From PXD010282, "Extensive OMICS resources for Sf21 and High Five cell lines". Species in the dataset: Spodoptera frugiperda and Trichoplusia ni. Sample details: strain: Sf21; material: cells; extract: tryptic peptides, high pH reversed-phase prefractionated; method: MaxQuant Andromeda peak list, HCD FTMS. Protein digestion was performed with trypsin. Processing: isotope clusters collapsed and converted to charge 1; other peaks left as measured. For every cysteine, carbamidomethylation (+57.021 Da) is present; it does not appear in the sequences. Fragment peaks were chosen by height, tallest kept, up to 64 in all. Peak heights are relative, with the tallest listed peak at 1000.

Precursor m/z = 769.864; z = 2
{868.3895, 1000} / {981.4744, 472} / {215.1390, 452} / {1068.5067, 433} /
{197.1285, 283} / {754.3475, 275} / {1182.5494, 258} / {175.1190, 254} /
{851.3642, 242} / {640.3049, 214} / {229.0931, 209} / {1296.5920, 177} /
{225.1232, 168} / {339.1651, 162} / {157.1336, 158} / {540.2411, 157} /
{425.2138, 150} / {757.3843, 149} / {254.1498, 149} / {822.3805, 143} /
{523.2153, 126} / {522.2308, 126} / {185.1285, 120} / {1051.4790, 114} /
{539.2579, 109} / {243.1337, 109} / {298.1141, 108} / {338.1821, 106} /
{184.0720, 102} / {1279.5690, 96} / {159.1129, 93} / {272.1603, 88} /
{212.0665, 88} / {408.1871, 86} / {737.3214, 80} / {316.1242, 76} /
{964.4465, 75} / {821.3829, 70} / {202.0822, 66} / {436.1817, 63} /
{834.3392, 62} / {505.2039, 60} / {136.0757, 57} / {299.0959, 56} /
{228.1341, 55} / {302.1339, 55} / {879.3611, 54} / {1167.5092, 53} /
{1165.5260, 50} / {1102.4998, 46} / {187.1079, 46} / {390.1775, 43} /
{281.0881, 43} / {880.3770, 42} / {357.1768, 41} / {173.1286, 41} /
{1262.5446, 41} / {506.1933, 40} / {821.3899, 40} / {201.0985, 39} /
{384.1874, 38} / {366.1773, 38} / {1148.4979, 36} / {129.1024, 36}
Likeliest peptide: ELNNSINNTNSYR
Estimated confidence: very high
Other possibilities: none
Modified residues: none; Chemical formula: C62H99N21O25; Calculated mass: 1537.7121 Da; Explained intensity: 72%; Bond coverage: 11 of 12; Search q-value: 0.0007; Observed mass: 1537.713 Da; Specificity: one end was not made by the enzyme; Order not fixed by the main ion series: E1-L2
Peaks accounted for:
136.0757 → Y immonium
175.1190 → y1
184.0720 → int(NS-18)
201.0985 → int(NN-28)
202.0822 → int(NS)
215.1390 → a2
225.1232 → b2-18
228.1341 → int(LN)
229.0931 → int(NN)
243.1337 → b2
298.1141 → int(NNS-18)
316.1242 → int(NNS)
338.1821 → y2
339.1651 → b3-18
357.1768 → b3
408.1871 → y3-17
425.2138 → y3
522.2308 → y4-17
539.2579 → y4
540.2411 → b5-18
640.3049 → y5
737.3214 → y6-17
754.3475 → y6
851.3642 → y7-17
868.3895 → y7
964.4465 → y8-17
981.4744 → y8
1051.4790 → y9-17
1068.5067 → y9
1165.5260 → y10-17
1182.5494 → y10
1279.5690 → y11-17
1296.5920 → y11